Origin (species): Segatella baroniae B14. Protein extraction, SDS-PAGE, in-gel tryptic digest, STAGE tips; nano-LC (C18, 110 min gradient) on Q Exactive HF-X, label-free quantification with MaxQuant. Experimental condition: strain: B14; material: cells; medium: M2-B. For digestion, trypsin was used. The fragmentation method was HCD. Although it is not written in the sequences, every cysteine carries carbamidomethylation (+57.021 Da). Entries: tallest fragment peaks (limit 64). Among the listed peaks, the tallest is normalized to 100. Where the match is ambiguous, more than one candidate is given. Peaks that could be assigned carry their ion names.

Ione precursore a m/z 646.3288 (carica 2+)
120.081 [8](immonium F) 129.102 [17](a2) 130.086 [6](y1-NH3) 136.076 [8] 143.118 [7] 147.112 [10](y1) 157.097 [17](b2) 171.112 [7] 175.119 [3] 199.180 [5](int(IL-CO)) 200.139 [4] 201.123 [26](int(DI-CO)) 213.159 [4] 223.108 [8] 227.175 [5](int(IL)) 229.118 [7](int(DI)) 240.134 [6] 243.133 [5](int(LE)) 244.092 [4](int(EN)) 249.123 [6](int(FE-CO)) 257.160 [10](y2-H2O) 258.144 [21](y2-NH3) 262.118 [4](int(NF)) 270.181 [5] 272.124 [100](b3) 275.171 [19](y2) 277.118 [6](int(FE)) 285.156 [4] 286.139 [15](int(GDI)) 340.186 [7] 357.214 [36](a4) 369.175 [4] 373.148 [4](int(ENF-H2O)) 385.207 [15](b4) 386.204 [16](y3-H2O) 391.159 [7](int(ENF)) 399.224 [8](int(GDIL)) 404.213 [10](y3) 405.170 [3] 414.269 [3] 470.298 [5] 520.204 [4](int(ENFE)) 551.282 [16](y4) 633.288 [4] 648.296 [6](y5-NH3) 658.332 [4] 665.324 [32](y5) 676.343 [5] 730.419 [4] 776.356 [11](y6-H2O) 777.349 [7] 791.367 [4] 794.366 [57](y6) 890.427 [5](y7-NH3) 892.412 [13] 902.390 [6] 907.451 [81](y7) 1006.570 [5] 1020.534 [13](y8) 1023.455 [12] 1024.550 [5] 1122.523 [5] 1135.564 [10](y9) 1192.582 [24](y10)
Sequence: VGDILENFEQK
Match probability: 99%
Other candidates: none
PTMs: none
Formula: C57H90N14O20
Precursor mass error: -2.0 ppm
Intensity explained: 81%
Source protein: Adenylosuccinate synthetase (purA, D8DZ16)
Taxon: Segatella baroniae
Observed mass: 1290.643 Da
Order not shown by the fragments: none